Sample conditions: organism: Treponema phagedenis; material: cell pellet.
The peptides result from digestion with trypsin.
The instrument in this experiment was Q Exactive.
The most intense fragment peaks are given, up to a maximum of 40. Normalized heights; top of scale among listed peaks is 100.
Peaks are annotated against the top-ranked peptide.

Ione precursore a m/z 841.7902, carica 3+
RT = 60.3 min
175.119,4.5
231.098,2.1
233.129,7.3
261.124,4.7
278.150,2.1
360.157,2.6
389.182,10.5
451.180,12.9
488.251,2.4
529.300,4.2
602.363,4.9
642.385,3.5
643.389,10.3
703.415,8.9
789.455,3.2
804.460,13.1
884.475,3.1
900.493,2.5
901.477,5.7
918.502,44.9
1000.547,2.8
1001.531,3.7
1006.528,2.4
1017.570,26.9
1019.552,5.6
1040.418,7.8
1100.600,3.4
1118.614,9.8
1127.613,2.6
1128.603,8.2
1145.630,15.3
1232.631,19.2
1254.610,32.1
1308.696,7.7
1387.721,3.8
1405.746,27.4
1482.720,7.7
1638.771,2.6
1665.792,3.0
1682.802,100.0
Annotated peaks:
175.119 → y1
602.363 → y5
703.415 → y6
804.460 → y7
918.502 → y8
1017.570 → y9
1145.630 → y10
1308.696 → y11
1405.746 → y12
529.300 → b5
642.385 → b6
789.455 → b7
1019.552 → b9
1118.614 → b10
900.493 → y8-H2O
901.477 → y8-NH3
1000.547 → y9-NH3
1127.613 → y10-H2O
1128.603 → y10-NH3
1001.531 → b9-H2O
1100.600 → b10-H2O
231.098 → internal ET
233.129 → internal PY-CO
261.124 → internal PY
389.182 → internal PYQ
488.251 → internal VPYQ
Ranked matches:
* GKETIIFTEVPYQVNTTNLVTR - 99%
Modifications: none
Chemical formula: C113H183N29O36
Theoretical neutral mass: 2522.3381 Da
Backbone bonds with an ion: 13 of 21
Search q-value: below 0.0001
Source protein: DNA gyrase subunit A (gyrA, A0A0B7GWI4)
Location: 258-279
Stretches of unproven order: G1-I5, T8-E9, N18-T21